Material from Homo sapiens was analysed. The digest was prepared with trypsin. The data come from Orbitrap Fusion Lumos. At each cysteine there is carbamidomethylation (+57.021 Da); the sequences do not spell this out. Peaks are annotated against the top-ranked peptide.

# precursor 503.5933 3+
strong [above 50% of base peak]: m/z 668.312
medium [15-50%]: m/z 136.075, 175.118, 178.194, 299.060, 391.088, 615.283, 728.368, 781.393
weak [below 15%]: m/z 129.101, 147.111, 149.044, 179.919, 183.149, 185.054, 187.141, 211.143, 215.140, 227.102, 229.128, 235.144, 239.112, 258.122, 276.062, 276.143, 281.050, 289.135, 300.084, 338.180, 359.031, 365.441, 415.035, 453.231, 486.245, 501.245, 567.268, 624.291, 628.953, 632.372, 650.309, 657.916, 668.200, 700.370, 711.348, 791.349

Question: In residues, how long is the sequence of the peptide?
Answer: The peptide is 12 residues long.

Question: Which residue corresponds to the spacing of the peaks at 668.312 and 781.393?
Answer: The spacing comes out at 113.081. That corresponds to leucine or isoleucine (L/I), residue mass 113.084.

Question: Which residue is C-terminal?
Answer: Arginine (R)

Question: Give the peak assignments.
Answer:
Y immonium: 136.075
y(1): 175.118
int. IT-CO: 187.141
int. IT: 215.140
b(2): 239.112
y(2)-NH3: 289.135
b(3): 338.180
y(3): 453.231
b(4): 501.245
y(4): 567.268
b(5): 615.283
y(5)-H2O: 650.309
y(5): 668.312
a(6): 700.370
b(6)-NH3: 711.348
b(6): 728.368
y(6): 781.393

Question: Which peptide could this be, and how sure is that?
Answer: HTVYNIITNFMR
Certainty: high, 99%

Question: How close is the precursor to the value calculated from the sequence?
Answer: That is an error of -1.7 ppm, since the calculated m/z is 503.5941.

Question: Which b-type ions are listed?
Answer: b2, b3, b4, b5 and b6.

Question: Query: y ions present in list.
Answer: y1, y3, y4, y5 and y6.

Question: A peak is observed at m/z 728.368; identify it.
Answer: The peak at m/z 728.368 is b(6): the first 6 residues (HTVYNI), charge 1+.